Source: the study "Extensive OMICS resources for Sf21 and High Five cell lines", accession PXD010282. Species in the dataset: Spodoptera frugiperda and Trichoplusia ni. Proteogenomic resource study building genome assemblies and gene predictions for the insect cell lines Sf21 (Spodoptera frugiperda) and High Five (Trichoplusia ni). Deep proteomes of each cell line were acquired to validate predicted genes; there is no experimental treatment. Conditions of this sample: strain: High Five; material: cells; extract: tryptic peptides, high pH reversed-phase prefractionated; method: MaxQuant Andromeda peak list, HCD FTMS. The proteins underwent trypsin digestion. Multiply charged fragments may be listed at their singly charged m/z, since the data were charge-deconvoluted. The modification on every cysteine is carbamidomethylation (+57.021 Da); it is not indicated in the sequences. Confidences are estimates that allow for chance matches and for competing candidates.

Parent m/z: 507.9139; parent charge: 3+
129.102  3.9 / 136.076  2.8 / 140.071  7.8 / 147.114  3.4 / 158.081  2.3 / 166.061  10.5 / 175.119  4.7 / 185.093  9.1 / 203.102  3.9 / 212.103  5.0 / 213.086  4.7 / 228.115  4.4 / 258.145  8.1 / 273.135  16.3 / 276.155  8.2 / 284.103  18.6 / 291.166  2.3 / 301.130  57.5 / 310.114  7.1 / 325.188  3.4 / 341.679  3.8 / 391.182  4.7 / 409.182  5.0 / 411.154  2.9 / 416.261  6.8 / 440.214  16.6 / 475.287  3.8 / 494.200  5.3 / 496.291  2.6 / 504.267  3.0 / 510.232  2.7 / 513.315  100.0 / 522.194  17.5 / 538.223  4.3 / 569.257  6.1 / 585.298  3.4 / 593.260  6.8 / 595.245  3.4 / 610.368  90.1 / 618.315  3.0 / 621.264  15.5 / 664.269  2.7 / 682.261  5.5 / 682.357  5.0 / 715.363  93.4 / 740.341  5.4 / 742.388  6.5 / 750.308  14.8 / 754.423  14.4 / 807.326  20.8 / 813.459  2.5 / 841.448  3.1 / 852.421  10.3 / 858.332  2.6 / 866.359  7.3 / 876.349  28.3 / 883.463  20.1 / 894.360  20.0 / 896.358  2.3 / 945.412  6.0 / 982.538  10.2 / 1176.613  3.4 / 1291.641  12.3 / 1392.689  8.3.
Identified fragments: {"513.315": "y4", "610.368": "y5", "807.326": "b8-H2O", "883.463": "y8", "894.360": "b9-H2O", "522.194": "b5-H2O", "621.264": "b6-H2O", "750.308": "b7-H2O", "754.423": "y7", "1291.641": "y12", "982.538": "y9", "185.093": "internal-SP", "1392.689": "y13", "310.114": "internal-N[Deamidated]GH", "416.261": "y3", "409.182": "internal-N[Deamidated]GHV", "213.086": "b2-H2O", "175.119": "y1", "203.102": "a2", "1176.613": "y11", "496.291": "y4-NH3"}
Ranking: {"ETN[Deamidated]GHVEGSPPQLR": "very high, 98%"}
Formula: C63H100N20O24
Calculated monoisotopic mass: 1520.7219 Da
Error: -1.4 ppm
Share of listed intensity explained: 49%
Bonds covered: 10 of 13
Measured neutral mass: 1520.720 Da
Order taken from the database: G4-H5, G8-S9, Q12-L13